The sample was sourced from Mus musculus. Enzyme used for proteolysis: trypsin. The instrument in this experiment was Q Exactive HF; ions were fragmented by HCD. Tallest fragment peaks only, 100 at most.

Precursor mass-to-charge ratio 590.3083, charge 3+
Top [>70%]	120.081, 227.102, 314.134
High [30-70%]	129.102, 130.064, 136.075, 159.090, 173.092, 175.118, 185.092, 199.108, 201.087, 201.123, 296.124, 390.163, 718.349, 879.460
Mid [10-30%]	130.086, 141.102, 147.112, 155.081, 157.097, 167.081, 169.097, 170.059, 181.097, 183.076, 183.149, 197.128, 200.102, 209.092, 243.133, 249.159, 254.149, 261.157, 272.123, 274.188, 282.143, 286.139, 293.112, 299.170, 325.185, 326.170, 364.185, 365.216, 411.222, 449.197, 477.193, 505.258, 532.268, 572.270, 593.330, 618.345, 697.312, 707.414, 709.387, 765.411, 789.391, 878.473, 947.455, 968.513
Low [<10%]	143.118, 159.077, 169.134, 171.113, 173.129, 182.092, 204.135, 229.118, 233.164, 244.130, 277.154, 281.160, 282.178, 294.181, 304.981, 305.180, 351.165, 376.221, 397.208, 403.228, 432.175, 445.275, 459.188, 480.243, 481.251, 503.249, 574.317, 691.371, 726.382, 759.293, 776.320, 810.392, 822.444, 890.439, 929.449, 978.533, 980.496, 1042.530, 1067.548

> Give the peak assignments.
* 175.118 = y1
* 274.188 = y2
* 403.228 = y3
* 532.268 = y4
* 718.349 = y5
* 789.391 = y6
* 890.439 = y7
* 947.455 = y8
* 200.102 = b2
* 299.170 = b3
* 709.387 = b7
* 351.165 = y5-NH3++
* 929.449 = y8-H2O
* 1042.530 = y9-H2O
* 182.092 = b2-H2O
* 183.076 = b2-NH3
* 281.160 = b3-H2O
* 282.143 = b3-NH3
* 691.371 = b7-H2O
* 159.090 = W immonium

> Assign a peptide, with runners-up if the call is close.
QAVPALELGTAWEEVR
Conf.: 99%

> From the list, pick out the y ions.
y1, y2, y3, y4, y5, y6, y7 and y8.